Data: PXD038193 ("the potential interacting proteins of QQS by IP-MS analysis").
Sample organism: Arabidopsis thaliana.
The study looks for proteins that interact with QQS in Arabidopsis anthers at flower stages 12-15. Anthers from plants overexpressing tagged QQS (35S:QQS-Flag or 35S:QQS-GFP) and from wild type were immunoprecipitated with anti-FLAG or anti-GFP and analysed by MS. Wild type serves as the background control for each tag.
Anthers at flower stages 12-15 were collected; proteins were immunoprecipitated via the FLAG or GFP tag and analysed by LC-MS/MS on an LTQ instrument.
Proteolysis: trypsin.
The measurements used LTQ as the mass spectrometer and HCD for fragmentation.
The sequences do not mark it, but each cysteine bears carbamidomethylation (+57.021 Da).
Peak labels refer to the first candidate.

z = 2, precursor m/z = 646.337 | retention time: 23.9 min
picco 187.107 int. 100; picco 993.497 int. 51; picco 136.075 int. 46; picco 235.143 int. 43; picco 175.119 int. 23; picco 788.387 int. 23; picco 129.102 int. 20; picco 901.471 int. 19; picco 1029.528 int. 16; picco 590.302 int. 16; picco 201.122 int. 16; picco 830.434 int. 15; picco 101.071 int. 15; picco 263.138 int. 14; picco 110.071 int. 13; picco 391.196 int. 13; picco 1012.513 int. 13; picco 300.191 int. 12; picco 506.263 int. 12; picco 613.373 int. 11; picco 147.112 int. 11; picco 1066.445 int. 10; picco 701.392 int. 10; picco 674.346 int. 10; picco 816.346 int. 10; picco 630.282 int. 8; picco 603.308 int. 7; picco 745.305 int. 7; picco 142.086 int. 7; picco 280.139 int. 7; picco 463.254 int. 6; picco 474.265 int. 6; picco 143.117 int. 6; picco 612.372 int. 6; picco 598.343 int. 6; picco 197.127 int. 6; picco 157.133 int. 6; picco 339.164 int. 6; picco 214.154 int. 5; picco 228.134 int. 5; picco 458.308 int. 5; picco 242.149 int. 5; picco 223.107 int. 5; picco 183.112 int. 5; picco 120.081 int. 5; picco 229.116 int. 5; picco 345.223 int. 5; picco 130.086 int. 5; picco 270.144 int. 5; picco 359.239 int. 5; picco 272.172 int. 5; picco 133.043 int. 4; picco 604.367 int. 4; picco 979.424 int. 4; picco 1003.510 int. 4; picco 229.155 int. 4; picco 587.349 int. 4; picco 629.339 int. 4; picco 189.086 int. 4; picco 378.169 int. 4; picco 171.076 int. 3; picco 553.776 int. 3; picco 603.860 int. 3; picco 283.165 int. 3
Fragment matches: y1 +R (175.119), y3 +AV (345.223), y4 +E (474.265), y5 +E (603.308), y6 +A (674.346), y7 +N (788.387), y8 +L (901.471), y9 +Q (1029.528), b2 +YV (263.138), b3 +Q (391.196), y9-18(2+) (506.263), a2 (235.143), immonium Q (101.071), immonium Y (136.075)
Sequences that fit: {"YVQLNAEEAVR": "firm"}
Molecular formula: C56H90N16O19
Calculated mass: 1290.6568 Da
Order not fixed by the main ion series: Y1-V2, A9-V10